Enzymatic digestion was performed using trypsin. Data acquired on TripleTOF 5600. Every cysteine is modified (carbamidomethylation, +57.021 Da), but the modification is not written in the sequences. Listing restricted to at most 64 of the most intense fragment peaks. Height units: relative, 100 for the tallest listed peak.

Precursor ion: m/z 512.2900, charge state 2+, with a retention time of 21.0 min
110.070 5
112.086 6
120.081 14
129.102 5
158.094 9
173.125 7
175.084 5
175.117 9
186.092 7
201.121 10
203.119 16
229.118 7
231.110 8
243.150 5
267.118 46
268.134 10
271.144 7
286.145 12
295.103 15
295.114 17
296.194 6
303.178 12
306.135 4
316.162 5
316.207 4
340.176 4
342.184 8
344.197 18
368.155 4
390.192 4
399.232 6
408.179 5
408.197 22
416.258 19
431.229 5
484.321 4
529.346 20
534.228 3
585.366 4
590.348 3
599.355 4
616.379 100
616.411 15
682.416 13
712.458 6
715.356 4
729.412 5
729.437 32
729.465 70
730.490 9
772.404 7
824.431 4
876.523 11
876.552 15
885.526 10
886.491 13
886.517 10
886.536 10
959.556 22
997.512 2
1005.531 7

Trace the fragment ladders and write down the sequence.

The 2+ precursor ion, m/z 512.2900, has neutral mass 1022.565 Da.

Series: y; read from: C-terminus; start: water plus a proton (19.018):
y1 175.117: +156.099 = R
y2 303.178: +128.061 = Q
y3 416.258: +113.080 = L/I
y4 529.346: +113.088 = L/I
y5 616.379: +87.033 = S
y6 729.465: +113.086 = L/I
y7 876.523: +147.058 = F
From the last y ion to the intact peptide (MH+): 147.05 = M(+15.99)

Series: b; read from: N-terminus; start: a proton (1.007):
b2 295.114: +294.107 = possibly F + M(+15.99), or M + Y (order not shown)
b3 408.197: +113.083 = L/I

M(+15.99)FLSLIQR, calculated mass 1022.558 Da, is the peptide that was matched. These steps cannot tell L from I.

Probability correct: 90%
Peak assignments:
112.086	imm. R-NH3
120.081	imm. F
158.094	y1-NH3
175.117	y1
267.118	a2
295.114	b2
303.178	y2
344.197	b3-CH4SO
399.232	y3-NH3
408.197	b3
416.258	y3
431.229	b4-CH4SO
529.346	y4
599.355	y5-NH3
616.379	y5
729.465	y6
876.523	y7